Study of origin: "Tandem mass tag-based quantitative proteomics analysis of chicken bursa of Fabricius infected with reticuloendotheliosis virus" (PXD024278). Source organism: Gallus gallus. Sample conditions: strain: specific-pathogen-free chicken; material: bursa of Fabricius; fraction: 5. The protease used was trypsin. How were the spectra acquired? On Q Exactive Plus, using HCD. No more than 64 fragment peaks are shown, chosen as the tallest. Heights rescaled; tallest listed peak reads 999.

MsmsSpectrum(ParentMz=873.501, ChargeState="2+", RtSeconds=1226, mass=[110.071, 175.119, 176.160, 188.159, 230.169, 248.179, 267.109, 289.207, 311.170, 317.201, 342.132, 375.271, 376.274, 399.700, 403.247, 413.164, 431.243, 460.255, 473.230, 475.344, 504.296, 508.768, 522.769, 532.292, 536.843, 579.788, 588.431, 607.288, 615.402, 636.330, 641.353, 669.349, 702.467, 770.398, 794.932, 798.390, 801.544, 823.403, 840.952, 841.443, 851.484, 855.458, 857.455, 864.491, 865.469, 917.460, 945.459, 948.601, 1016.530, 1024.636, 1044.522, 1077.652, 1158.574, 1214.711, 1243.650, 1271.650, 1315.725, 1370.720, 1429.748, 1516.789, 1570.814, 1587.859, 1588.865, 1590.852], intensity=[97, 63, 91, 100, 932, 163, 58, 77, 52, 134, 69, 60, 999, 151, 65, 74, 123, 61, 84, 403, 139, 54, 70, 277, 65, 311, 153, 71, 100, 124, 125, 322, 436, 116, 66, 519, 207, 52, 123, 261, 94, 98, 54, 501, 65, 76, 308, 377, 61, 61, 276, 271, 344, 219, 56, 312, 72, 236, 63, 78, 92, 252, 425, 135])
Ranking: {"[+229.1629]-SNTHEFVNLVK[+229.1629]": "99%"}
Modified residues: a TMT 6/10/11-plex tag on the N-terminus and a TMT 6/10/11-plex tag on K11
Theoretical neutral mass: 1744.9878 Da
Intensity explained: 74%
Bonds covered: 10 of 10
Measured neutral mass: 1744.987 Da
Stretches of unproven order: none
Peak identities: 110.071 -> Imm-H; 230.169 -> intact tag; 267.109 -> int(HE); 289.207 -> a1; 317.201 -> b1; 376.274 -> y1; 399.700 -> b5++; 403.247 -> a2; 431.243 -> b2; 473.230 -> b6++; 475.344 -> y2; 504.296 -> a3; 522.769 -> b7++; 532.292 -> b3; 579.788 -> b8++; 588.431 -> y3; 636.330 -> b9++; 641.353 -> a4; 669.349 -> b4; 702.467 -> y4; 770.398 -> a5; 798.390 -> b5; 801.544 -> y5; 864.491 -> parent-H2O++; 917.460 -> a6; 945.459 -> b6; 948.601 -> y6; 1016.530 -> a7; 1044.522 -> b7; 1077.652 -> y7; 1158.574 -> b8; 1214.711 -> y8; 1271.650 -> b9; 1370.720 -> b10